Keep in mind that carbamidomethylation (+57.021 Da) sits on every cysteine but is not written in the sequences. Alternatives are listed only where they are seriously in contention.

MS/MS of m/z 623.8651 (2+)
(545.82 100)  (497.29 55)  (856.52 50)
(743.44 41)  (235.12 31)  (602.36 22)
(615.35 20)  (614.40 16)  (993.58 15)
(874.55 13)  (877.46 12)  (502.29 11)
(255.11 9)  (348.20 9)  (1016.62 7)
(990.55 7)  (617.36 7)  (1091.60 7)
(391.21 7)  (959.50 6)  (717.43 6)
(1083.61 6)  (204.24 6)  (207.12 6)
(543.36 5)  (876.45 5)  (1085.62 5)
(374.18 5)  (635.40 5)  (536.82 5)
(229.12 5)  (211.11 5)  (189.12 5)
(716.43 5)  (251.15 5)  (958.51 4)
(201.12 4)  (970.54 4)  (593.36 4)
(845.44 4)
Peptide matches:
- (+43.01)-LPHLEAVVIGR - very strong
Mods: carbamylation on the N-terminus; Formula: C56H95N17O15; Explained intensity: 66%; Source protein: Aprataxin (APTX, Q7Z2E3); Residues: 33-43; Organism: Homo sapiens; Order taken from the database: V7-R11
Explained peaks: y10++ at 545.82, y9++ at 497.29, y8 at 856.52, y7 at 743.44, PH internal at 235.12, p-NH3++ at 615.35, y6 at 614.40, y9 at 993.58, PHL internal at 348.20, b3 at 391.21, PH-CO internal at 207.12, y5 at 543.36, HL internal at 251.15

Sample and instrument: The biological material was derived from Homo sapiens. Recorded for this sample: strain: BT-474; material: cultured breast cancer cells; extract: full proteome, hydrophilic strong anion exchange fractionation; fraction: 5. The digest was prepared with trypsin. Precursors were fragmented using HCD.